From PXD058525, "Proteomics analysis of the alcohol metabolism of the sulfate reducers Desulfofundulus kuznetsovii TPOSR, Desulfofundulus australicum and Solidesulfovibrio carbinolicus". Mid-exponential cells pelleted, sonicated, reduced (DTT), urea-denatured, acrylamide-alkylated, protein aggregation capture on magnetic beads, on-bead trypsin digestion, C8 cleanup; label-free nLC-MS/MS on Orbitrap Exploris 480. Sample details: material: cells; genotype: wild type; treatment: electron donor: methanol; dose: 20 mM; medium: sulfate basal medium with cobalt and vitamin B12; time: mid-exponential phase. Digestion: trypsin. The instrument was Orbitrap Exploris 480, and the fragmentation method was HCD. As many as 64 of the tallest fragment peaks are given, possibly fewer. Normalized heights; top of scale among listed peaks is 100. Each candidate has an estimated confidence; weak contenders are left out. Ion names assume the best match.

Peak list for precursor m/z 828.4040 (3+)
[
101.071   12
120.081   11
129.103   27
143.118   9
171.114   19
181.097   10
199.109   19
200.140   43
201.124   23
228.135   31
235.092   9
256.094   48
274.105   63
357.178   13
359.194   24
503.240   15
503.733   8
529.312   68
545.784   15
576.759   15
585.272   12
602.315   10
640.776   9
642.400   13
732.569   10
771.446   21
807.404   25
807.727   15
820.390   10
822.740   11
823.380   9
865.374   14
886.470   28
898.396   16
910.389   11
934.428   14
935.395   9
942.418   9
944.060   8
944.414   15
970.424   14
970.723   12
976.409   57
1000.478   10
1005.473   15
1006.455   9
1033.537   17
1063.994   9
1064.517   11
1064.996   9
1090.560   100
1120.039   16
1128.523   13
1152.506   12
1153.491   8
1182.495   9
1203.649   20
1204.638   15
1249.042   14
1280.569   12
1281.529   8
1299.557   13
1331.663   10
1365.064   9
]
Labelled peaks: 529.312 = y4; 642.400 = y5 +I; 771.446 = y6 +E; 886.470 = y7 +D; 1033.537 = y8 +F; 1090.560 = y9 +G; 545.784 = y9++; 1203.649 = y10 +I; 228.135 = b2 +NL; 357.178 = b3 +E; 820.390 = b7; 934.428 = b8 +N; 1005.473 = b9 +A; 503.240 = b9++; 1152.506 = b10 +M(ox); 576.759 = b10++; 1280.569 = b11 +Q; 640.776 = b11++; 129.103 = y1-H2O; 1120.039 = y19-NH3++; 200.140 = a2; 822.740 = prec-NH3+++; 143.118 = IG-CO internal; 171.114 = IG internal; 101.071 = immonium Q; 120.081 = immonium F
Putative peptide: NLEKDGYNAM(ox)QIGFDEIPERK
Certainty: firm, 99%
Also possible: nothing close
Modified residues: oxidation on M10
Molecular formula: C107H167N29O37S
Calculated monoisotopic mass: 2482.1798 Da
Mass error: +4.2 ppm
Matched intensity: 49%
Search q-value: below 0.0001
Protein: Large ribosomal subunit protein uL3 (rplC, A0A4P6HMJ8)
Neutral mass: 2482.190 Da
Residues the ladder does not order: N1-L2, K4-Y7, P18-K21